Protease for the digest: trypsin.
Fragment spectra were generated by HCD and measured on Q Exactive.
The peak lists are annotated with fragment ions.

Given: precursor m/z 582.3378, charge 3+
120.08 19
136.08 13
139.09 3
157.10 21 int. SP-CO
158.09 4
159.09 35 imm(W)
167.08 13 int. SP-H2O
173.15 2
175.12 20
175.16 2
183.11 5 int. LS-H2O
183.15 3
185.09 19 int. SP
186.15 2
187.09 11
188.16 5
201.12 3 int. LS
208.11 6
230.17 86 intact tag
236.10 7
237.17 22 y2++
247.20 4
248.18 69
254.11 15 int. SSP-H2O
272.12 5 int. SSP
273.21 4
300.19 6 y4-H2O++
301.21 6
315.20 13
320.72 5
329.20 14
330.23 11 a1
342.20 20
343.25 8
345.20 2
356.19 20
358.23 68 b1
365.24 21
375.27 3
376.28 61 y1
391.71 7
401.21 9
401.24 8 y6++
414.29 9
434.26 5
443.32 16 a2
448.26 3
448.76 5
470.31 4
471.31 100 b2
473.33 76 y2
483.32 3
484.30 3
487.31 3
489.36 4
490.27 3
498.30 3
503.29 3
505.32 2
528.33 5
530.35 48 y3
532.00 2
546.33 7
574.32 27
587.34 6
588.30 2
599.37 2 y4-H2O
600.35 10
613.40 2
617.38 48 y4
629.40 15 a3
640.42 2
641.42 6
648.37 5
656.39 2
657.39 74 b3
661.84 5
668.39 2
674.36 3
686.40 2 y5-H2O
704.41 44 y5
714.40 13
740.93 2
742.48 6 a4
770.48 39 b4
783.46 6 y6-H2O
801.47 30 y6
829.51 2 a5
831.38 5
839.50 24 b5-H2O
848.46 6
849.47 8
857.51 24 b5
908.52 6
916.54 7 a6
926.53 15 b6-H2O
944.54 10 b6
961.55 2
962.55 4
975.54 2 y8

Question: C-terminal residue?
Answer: K (lysine).

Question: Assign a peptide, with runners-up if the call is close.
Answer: [+229.1629]-QIWLSSPSSGPK[+229.1629], 99%

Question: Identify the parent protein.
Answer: Frataxin, mitochondrial (FXN, Q16595), residues 153 to 164.

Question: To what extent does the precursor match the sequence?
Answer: We calculate m/z 582.3381, so the error is -0.5 ppm.

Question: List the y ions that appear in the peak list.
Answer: y1, y2, y3, y4, y5, y6 and y8.